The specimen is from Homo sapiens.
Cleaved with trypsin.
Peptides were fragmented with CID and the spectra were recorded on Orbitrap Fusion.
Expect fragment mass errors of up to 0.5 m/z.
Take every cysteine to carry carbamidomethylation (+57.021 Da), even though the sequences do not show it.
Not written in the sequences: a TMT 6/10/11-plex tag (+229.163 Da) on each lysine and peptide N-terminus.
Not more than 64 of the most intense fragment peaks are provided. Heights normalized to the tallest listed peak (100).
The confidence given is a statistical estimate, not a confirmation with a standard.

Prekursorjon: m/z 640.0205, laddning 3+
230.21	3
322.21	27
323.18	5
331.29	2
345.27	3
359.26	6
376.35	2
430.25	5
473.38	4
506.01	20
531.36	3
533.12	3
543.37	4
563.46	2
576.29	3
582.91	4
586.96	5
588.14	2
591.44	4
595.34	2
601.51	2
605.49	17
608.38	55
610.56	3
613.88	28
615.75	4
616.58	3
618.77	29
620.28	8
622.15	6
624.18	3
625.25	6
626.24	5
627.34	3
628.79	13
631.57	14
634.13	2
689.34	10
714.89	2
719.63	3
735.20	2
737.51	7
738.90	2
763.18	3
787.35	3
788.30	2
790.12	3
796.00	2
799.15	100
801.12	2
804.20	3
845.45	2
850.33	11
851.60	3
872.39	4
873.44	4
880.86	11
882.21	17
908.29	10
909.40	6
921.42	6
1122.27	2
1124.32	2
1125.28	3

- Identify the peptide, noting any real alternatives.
  DVVHLDSEKDFR (confident, 98%)

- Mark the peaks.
  y2: 322.21
b1: 345.27
y6^2+: 506.01
b3: 543.37
b10^2+: 799.15
b6: 908.29
b6 13C: 909.40

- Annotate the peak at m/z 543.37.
  The identity of the m/z 543.37 peak is b3: the first 3 residues (DVV), charge 1+.

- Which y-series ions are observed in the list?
  y2 and y6.

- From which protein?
  Protein disulfide-isomerase A5 (PDIA5, Q14554), residues 152 to 163.

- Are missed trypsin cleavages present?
  1, on the C-terminal side of K9.